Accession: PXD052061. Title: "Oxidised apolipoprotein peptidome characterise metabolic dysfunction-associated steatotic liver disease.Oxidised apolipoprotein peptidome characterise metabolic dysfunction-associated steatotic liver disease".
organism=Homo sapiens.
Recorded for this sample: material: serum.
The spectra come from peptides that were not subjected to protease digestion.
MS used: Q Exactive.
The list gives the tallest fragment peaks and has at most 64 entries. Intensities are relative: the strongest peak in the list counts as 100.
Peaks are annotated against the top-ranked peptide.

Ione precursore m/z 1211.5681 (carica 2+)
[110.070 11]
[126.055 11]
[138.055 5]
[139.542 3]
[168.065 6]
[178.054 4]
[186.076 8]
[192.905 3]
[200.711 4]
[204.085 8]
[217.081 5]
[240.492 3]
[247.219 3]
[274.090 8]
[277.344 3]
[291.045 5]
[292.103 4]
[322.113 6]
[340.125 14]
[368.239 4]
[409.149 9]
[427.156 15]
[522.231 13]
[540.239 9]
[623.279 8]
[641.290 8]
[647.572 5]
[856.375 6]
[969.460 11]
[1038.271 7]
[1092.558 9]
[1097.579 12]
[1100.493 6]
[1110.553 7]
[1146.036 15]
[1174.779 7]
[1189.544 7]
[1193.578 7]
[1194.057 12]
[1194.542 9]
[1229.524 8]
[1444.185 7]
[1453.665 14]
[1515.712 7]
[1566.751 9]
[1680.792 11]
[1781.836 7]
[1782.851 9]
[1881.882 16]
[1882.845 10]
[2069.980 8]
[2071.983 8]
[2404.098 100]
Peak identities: 110.070: immonium H | 322.113: b3-H2O+ | 340.125: b3+ | 409.149: b4-H2O+ | 427.156: b4+ | 522.231: b5-H2O+ | 540.239: b5+ | 623.279: b6-H2O+ | 641.290: b6+ | 856.375: b8+ | 969.460: b9+ | 1100.493: b10+ | 1110.553: y20++ | 1193.578: y11+ | 1229.524: b11+ | 1453.665: y13+ | 1566.751: y14+ | 1680.792: y15+ | 1781.836: y16+ | 1782.851: y16+ isotope
Candidate: DSHSLTTNIMEILRGDFSSANN, probability 90%
Mass error: -0.6 ppm
Explained intensity: 36%
Bond coverage: 10 of 21
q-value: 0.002
Protein match: Fibrinogen alpha chain (FGA, P02671)
Location: 101-122
Taxon: Homo sapiens